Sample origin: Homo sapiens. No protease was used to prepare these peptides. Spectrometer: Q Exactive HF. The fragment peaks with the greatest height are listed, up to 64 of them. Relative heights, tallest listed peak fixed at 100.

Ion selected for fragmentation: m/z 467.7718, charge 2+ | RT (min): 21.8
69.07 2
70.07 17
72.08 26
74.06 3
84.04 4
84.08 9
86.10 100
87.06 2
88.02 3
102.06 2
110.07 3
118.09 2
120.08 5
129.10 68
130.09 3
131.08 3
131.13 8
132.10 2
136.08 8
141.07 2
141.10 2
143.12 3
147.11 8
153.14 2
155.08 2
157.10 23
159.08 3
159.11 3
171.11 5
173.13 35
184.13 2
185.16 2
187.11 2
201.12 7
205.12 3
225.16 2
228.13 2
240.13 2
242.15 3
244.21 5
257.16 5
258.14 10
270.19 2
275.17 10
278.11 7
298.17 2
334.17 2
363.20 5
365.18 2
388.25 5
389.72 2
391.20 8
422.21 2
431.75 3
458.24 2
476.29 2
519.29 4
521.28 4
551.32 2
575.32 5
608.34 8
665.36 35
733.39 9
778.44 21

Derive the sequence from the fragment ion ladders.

Converting the precursor at m/z 467.7718 (2+) to neutral mass gives 933.529 Da.

y-ion ladder, read starting at the C-terminus, from H2O plus a proton (19.018):
y1 147.11: +128.09 = K
y2 275.17: +128.06 = Q
y3 388.25: +113.08 = L/I
y4 551.32: +163.07 = Y
y5 608.34: +57.02 = G
y6 665.36: +57.02 = G
y7 778.44: +113.08 = L/I
Mass difference, last y ion to MH+: 156.10 = a mass that would fit R, or G + V

That gives <156.10>LGGYLQK; these steps do not settle the rest. Each L may be isoleucine.

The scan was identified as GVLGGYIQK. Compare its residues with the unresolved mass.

156.10 = GV (calculated 156.090)
Calculated mass 933.528 Da; observed 933.529 Da.

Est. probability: 99%
Fragment matches: 72.08 = Imm-V, 84.04 = Imm-Q-NH3, 84.08 = Imm-K-NH3, 86.10 = Imm-L/I, 129.10 = a2, 130.09 = y1-NH3, 136.08 = Imm-Y, 143.12 = internal LG-CO, 147.11 = y1, 157.10 = b2, 171.11 = internal LG, 228.13 = internal LGG, 242.15 = internal IQ, 257.16 = y2-H2O, 258.14 = y2-NH3, 275.17 = y2, 278.11 = internal GGY, 334.17 = internal GYI, 388.25 = y3, 389.72 = y7 2+, 391.20 = internal LGGY, 551.32 = y4, 608.34 = y5, 665.36 = y6, 778.44 = y7